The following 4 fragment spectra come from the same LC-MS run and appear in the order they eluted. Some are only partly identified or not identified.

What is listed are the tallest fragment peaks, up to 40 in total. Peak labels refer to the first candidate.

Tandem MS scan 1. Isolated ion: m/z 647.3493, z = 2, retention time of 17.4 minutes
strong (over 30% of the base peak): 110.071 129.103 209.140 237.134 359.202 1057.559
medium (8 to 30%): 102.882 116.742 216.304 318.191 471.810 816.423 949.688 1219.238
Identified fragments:
359.202	y3
816.423	y8
1057.559	y10
237.134	b2
209.140	a2
110.071	imm H
Peptide: HVLQTAVADSPR (0.90)

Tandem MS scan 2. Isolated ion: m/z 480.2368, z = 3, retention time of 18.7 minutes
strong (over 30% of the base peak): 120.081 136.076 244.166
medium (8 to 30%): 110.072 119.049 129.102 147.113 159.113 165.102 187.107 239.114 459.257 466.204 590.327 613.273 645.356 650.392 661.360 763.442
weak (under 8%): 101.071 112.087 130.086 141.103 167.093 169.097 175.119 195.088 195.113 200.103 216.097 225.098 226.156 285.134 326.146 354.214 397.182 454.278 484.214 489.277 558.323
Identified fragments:
147.113	y1
244.166	y2
459.257	y4
558.323	y5
645.356	y6
239.114	b2
326.146	b3
397.182	b4
484.214	b5
129.102	y1-18
130.086	y1-17
226.156	y2-18
354.214	y3-18
466.204	b5-18
613.273	b6-18
159.113	SV-28 internal
169.097	SV-18 internal
187.107	SV internal
216.097	SQ internal
225.098	HS internal
101.071	imm Q
110.072	imm H
120.081	imm F
136.076	imm Y
Peptide: THSASFYSVSQPK (0.99)

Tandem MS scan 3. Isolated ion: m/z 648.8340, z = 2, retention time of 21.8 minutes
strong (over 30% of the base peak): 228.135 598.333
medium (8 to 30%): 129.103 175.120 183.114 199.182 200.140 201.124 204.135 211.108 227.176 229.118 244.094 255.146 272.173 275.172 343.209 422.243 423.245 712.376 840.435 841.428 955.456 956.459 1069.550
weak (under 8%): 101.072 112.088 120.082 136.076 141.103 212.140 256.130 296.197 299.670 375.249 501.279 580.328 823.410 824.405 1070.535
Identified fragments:
175.120	y1
956.459	y8
1069.550	y9
228.135	b2
211.108	b2-17
200.140	a2
112.088	imm R-17
136.076	imm Y
Peptide: INLIYGTM(ox)AER (0.90)

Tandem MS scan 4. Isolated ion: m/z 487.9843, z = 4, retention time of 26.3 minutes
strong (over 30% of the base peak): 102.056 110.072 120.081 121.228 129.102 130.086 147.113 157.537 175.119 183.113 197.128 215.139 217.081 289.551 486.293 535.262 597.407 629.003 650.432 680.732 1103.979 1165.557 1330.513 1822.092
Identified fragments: no assignments
Peptide: unassigned

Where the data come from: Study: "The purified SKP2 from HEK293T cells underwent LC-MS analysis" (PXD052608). Organism(s): Homo sapiens. Sample conditions: strain: HEK293T; material: cell lysate immunoprecipitate; treatment: anti-Flag pull-down (Flag-SKP2 bait); time: 48 h post transfection. The sample was digested using trypsin. The method of fragmentation was HCD.